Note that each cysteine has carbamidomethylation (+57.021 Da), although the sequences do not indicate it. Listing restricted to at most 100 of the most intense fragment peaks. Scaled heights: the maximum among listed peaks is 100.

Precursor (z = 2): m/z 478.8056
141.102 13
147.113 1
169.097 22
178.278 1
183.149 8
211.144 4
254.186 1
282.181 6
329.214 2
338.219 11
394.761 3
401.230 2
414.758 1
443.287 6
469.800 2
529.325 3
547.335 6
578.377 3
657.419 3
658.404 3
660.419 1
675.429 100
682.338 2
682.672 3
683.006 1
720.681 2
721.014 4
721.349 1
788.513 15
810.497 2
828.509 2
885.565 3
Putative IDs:
1) APIPFRKK - 99%
Monoisotopic mass: 955.5967 Da | Precursor mass error: -0.1 ppm | Matched intensity: 88% | Cleavages seen: 5 of 7 | Precursor neutral mass: 955.597 Da
Fragment assignments: 675.429 y5, 169.097 b2, 788.513 y6, 141.102 a2, 338.219 y5++, 183.149 internal PI-CO, 443.287 y7++, 282.181 b3, 211.144 internal PI, 658.404 y5-NH3, 529.325 internal PFRK, 394.761 y6++, 885.565 y7, 578.377 y4, 401.230 internal PFR, 810.497 b7, 469.800 precursor-H2O++, 254.186 a3, 147.113 y1

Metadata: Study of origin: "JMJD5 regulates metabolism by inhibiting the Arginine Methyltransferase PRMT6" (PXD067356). The study covers Homo sapiens and Mus musculus. The sample: genotype: JMJD5 catalytically dead mutant. enzyme=trypsin. The spectra come from Orbitrap Fusion Lumos, and fragmentation was by HCD.